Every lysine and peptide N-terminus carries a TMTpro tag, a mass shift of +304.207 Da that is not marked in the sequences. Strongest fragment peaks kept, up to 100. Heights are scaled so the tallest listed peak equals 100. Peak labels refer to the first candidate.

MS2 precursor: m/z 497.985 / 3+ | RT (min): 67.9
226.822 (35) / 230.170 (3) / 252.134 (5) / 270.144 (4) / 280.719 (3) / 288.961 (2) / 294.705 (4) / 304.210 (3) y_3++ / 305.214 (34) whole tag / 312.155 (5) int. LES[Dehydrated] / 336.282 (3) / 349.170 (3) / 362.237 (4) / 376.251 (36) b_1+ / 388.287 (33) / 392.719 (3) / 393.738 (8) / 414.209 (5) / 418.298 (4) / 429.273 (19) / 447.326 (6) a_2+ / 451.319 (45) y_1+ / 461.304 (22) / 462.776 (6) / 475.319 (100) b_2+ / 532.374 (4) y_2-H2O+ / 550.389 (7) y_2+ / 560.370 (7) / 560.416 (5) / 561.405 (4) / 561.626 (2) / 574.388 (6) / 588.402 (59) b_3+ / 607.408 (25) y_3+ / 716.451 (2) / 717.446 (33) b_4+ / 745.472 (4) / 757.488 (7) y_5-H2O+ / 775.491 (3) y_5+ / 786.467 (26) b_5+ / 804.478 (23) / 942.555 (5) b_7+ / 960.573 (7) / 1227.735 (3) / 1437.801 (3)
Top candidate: AVLES[Dehydrated]VGVK
Probability: 80%
Observed mass: 1490.933 Da

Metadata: Digested with trypsin. Measured on Orbitrap Fusion Lumos.